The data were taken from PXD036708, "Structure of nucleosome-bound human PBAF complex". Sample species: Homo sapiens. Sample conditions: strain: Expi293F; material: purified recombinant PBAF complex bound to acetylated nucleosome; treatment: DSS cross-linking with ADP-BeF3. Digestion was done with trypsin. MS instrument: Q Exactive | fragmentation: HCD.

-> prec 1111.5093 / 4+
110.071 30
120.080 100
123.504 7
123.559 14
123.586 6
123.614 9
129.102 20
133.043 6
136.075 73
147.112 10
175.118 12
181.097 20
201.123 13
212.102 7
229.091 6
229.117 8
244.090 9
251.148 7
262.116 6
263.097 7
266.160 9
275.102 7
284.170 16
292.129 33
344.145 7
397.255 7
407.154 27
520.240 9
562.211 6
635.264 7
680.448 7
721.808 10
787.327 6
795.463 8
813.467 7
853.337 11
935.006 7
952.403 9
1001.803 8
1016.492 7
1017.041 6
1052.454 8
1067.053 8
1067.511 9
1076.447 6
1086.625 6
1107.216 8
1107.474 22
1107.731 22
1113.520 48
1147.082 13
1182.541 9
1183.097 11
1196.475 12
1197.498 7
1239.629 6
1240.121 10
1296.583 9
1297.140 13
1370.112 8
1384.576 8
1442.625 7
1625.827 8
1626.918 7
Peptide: YQDIDSMVEDFVMMFNNAC(cam)TYNEPESLIYKDALVLHK
Conf.: very strong, 99%
Could also be: none close
Calculated monoisotopic mass: 4442.0255 Da | Precursor mass error: -3.9 ppm | Cleavages seen: 19 of 36 | Protein: Protein polybromo-1 (PBRM1, Q86U86) | Position in protein: 718-754
Peak annotations:
110.071 30 = Imm-H
120.080 100 = Imm-F
123.504 7 = ?
123.559 14 = ?
123.586 6 = ?
123.614 9 = ?
129.102 20 = y1-H2O
133.043 6 = Imm-C(cam)
136.075 73 = Imm-Y
147.112 10 = y1
175.118 12 = ?
181.097 20 = ?
201.123 13 = int SL
212.102 7 = ?
229.091 6 = int NN
229.117 8 = int DI
244.090 9 = int QD
251.148 7 = int LH
262.116 6 = int FN
263.097 7 = ?
266.160 9 = y2-H2O
275.102 7 = b2-NH3
284.170 16 = y2
292.129 33 = b2
344.145 7 = int DID
397.255 7 = y3
407.154 27 = b3
520.240 9 = b4
562.211 6 = ?
635.264 7 = b5
680.448 7 = y6
721.808 10 = ?
787.327 6 = ?
795.463 8 = y7
813.467 7 = y14++
853.337 11 = b7
935.006 7 = y16++
952.403 9 = b8
1001.803 8 = ?
1016.492 7 = ?
1017.041 6 = ?
1052.454 8 = ?
1067.053 8 = y18++
1067.511 9 = ?
1076.447 6 = ?
1086.625 6 = y9
1107.216 8 = ?
1107.474 22 = ?
1107.731 22 = ?
1113.520 48 = ?
1147.082 13 = y19++
1182.541 9 = ?
1183.097 11 = ?
1196.475 12 = b10
1197.498 7 = ?
1239.629 6 = y21++
1240.121 10 = y21++ M+1
1296.583 9 = ?
1297.140 13 = ?
1370.112 8 = ?
1384.576 8 = ?
1442.625 7 = b12
1625.827 8 = ?
1626.918 7 = ?